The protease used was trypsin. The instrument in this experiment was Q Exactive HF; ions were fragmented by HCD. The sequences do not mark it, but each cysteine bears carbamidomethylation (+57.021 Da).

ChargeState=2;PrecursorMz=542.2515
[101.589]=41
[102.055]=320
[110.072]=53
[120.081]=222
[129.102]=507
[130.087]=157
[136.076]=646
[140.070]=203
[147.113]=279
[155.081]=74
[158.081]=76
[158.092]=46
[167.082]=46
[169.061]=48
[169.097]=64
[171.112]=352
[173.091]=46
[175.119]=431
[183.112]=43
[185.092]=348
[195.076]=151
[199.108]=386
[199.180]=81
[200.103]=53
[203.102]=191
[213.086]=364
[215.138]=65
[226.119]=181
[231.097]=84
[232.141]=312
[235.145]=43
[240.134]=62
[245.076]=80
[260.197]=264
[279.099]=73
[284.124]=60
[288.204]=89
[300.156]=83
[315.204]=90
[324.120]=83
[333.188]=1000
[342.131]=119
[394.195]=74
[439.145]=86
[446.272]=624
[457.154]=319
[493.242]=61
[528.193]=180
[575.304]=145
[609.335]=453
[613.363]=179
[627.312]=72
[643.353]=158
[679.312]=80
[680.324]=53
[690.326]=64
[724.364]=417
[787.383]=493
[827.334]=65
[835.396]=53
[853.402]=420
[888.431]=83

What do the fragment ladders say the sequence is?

From precursor m/z 542.2515 and charge 2+, the neutral mass comes to 1082.488 Da.

The y ions, taken from the C-terminus, build up from water plus a proton (19.018):
y1 175.119: +156.101 = R
y2 232.141: +57.022 = G
y3 333.188: +101.047 = T
y4 446.272: +113.084 = L/I
y5 609.335: +163.063 = Y
y6 724.364: +115.029 = D
y7 853.402: +129.038 = E
Going from the last y ion to the whole peptide (MH+): 230.09 = a gap that fits E + T, or M + V (order open)

From these steps alone: <gap 230.09>EDYLTGR. L is written for L/I.

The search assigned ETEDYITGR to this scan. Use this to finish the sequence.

The gap of 230.09 is ET, calculated 230.090.
Its calculated mass is 1082.488 Da, and the precursor gives 1082.488.

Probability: 99%
Assigned peaks:
* 102.055 = a1
* 136.076 = Imm-Y
* 158.092 = y1-NH3
* 175.119 = y1
* 203.102 = a2
* 213.086 = b2-H2O
* 215.138 = int. IT
* 231.097 = b2
* 232.141 = y2
* 245.076 = int. ED
* 279.099 = int. DY
* 333.188 = y3
* 342.131 = b3-H2O
* 446.272 = y4
* 457.154 = b4-H2O
* 609.335 = y5
* 724.364 = y6
* 835.396 = y7-H2O
* 853.402 = y7